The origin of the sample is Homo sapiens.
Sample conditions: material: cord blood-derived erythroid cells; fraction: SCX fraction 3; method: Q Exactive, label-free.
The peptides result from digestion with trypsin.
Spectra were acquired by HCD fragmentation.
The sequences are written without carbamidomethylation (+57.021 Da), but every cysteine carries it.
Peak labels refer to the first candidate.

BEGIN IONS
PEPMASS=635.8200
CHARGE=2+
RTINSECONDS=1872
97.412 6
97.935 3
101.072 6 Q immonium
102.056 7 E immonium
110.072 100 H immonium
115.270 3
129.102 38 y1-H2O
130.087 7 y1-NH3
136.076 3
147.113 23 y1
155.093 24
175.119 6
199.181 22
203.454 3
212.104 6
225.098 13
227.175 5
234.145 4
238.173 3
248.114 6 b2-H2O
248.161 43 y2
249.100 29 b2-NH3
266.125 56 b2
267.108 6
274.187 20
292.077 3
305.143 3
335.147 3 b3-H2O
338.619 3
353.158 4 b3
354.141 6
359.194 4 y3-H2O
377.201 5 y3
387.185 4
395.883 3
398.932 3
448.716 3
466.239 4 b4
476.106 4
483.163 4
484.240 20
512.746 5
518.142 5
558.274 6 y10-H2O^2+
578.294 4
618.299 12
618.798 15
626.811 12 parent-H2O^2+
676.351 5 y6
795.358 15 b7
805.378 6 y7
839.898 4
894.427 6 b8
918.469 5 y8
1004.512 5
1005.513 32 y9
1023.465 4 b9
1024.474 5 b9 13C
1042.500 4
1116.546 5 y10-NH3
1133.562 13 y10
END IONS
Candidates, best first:
1. HQSLEAEVQ[Deamidated]TK (prob. 99%)
Elemental formula: C53H87N15O21; Mass error: +4.2 ppm; Explained intensity: 66%; Source protein: Spectrin alpha chain, erythrocytic 1 (SPTA1, P02549); Position in protein: 94-104; Stretches of unproven order: A6-E7